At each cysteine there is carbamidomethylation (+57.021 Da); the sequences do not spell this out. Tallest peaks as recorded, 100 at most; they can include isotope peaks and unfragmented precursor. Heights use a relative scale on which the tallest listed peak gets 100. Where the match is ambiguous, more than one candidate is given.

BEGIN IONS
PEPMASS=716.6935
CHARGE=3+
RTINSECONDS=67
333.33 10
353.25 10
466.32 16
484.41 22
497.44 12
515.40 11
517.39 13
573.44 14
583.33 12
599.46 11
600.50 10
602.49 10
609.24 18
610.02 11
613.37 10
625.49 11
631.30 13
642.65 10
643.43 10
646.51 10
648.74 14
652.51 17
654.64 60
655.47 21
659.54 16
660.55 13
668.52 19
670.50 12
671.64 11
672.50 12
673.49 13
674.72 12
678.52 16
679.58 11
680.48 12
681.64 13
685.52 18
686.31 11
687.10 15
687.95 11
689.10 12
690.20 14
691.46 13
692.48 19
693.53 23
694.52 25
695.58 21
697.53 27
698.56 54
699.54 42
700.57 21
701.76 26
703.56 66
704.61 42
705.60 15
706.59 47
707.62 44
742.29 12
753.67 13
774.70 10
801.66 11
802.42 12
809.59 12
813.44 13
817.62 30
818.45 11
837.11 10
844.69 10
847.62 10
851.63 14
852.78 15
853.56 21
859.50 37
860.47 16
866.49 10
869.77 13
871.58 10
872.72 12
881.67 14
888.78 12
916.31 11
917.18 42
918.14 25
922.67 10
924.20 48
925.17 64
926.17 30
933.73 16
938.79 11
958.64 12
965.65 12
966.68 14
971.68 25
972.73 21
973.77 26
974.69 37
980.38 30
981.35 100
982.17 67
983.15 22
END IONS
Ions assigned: none made
Sequence: unidentified
Precursor neutral mass: 2147.059 Da

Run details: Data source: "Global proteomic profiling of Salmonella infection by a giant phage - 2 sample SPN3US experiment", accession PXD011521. The protease here was trypsin. Data were collected on LTQ Orbitrap Velos. Fragments were measured at unit resolution, so match them within 0.5 m/z.